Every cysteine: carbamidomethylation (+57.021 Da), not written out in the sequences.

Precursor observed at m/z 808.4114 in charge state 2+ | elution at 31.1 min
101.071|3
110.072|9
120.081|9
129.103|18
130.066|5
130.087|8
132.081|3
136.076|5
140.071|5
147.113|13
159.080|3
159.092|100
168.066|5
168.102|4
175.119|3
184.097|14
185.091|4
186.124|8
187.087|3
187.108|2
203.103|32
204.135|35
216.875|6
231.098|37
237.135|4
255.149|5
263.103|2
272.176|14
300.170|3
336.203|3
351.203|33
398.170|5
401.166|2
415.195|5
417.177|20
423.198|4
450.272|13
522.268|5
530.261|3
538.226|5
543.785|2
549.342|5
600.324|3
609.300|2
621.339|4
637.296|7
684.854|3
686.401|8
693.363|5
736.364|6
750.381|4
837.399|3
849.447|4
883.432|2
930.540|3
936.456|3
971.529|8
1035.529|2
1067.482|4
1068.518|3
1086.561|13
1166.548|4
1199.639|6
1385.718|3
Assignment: TEWLDGK(succ)HVVFGK (near certain)
Formula: C75H110N18O22
Theoretical neutral mass: 1614.8042 Da
Share of listed intensity explained: 79%
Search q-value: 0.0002
Source protein: Peptidyl-prolyl cis-trans isomerase A (Ppia, P17742)
Protein positions: 119-131
Observed mass: 1614.808 Da
Matched peaks: 110.072: immonium H | 120.081: immonium F | 129.103: y1-H2O+ | 130.087: y1-NH3+ | 147.113: y1+ | 159.092: immonium W | 186.124: y2-H2O+ | 187.108: y2-NH3+ | 203.103: a2+ | 204.135: y2+ | 231.098: b2+ | 237.135: internal HV | 272.176: internal WL-CO | 300.170: internal WL | 336.203: internal HVV | 351.203: y3+ | 401.166: internal DGK(succ) | 415.195: internal WLD | 417.177: b3+ | 423.198: internal GK(succ)H | 450.272: y4+ | 522.268: internal GK(succ)HV | 530.261: b4+ | 538.226: internal DGK(succ)H | 543.785: y9++ | 549.342: y5+ | 600.324: y10++ | 684.854: y11-NH3++ | 686.401: y6+ | 693.363: y11++ | 971.529: y8+ | 1067.482: b8+ | 1086.561: y9+ | 1166.548: b9+ | 1199.639: y10+ | 1385.718: y11+

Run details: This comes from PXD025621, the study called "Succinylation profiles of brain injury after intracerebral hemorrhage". This one is from Mus musculus. Sample details: strain: C57BL/6; material: brain tissue; treatment: sham (saline injection); time: 3 days after surgery; extract: succinyllysine-enriched peptides. Proteolysis: trypsin. The measurements used Q Exactive HF as the mass spectrometer and HCD for fragmentation.